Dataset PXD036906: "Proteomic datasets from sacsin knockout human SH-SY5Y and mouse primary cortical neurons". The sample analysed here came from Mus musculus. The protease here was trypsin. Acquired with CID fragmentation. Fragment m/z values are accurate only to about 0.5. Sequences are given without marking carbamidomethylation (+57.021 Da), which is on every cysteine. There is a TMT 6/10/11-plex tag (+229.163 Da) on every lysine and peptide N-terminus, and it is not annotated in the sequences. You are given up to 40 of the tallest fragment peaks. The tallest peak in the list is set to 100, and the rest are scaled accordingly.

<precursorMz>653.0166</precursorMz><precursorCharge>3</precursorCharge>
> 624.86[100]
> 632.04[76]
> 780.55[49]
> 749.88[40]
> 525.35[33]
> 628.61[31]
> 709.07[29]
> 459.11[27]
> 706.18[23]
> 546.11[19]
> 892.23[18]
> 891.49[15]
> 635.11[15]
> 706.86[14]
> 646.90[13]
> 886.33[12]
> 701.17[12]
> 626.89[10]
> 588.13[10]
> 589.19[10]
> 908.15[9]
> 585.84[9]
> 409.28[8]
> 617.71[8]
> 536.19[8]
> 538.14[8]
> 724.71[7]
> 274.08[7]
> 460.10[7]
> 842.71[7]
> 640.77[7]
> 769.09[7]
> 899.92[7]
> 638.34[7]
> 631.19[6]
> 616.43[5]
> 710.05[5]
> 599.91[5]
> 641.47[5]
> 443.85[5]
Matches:
1) SSAILGQYQAYSGQVR	0.99
Mods: only the fixed ones; Theoretical neutral mass: 1956.0268 Da; Precursor error: +0.6 ppm; Explained intensity: 65%; Backbone bonds with an ion: 10 of 15; Neutral mass: 1956.028 Da
Annotation:
| m/z | ion |
|---|---|
| 274.08 | y2 |
| 459.11 | y4 |
| 460.10 | y4+i |
| 525.35 | b8^2 |
| 536.19 | y9^2 |
| 546.11 | y5 |
| 588.13 | b4 |
| 624.86 | b10^2 |
| 628.61 | y11^2 |
| 646.90 | p-18^3 |
| 701.17 | b5 |
| 706.18 | b11^2 |
| 709.07 | y6 |
| 710.05 | y6+i |
| 749.88 | b12^2 |
| 780.55 | y7 |
| 886.33 | b7 |
| 892.23 | b15^2 |
| 908.15 | y8 |